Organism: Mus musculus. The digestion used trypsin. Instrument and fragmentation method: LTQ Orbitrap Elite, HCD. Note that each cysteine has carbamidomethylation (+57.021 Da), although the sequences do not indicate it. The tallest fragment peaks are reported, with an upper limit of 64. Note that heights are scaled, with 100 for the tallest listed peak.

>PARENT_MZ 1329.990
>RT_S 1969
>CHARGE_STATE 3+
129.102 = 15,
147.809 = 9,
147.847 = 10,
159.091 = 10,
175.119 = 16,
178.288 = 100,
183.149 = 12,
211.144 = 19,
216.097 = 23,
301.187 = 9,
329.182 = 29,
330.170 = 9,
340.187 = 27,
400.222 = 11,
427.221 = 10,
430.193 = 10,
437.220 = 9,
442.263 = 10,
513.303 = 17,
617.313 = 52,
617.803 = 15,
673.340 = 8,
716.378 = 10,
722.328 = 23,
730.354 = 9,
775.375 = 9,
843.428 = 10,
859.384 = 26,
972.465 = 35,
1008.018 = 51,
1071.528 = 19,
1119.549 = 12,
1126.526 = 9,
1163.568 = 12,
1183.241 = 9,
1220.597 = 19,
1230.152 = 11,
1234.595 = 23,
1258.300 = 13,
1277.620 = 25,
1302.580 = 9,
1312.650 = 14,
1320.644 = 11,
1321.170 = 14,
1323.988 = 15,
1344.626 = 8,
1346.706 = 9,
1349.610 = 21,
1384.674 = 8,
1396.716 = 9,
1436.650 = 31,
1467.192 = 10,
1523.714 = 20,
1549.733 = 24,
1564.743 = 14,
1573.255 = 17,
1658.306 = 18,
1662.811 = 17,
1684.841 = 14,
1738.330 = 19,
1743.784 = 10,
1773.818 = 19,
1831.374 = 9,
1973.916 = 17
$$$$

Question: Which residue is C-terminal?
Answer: Arginine, R.

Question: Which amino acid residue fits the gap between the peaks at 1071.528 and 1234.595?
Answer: Peak-to-peak difference 163.067; matches tyrosine (Y), residue mass 163.063.

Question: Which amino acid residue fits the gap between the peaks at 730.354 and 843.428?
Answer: The difference is 113.074, which corresponds to leucine or isoleucine (L/I), residue mass 113.084.

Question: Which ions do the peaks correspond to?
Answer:
y1 +R 175.119
y6 722.328
y7 +H 859.384
y7^2 430.193
y8 +L 972.465
y9 +V 1071.528
y10 +Y 1234.595
y10^2 617.803
y11 +D 1349.610
y12 +S 1436.650
y13 +L 1549.733
y13^2 775.375
y14 +L 1662.811
y18^2 1008.018
y27^2 1523.714
y28^2 +V 1573.255
y30^2 +GI 1658.306
y31^2 +C 1738.330
y32^2 +A 1773.818
b3 +SGA 216.097
b4 +L 329.182
b5 +L 442.263
b6 +A 513.303
b7 +C 673.340
b8 +G 730.354
b9 +I 843.428
b19 1973.916
b23^2 1163.568
y28-17^2 1564.743
b22-17^2 1119.549
a4 301.187
precursor-18^3 1323.988

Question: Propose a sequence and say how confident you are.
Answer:
1) SGALLACGIVNSGVRNECDPALALLSDYVLHNSNTMR [near certain]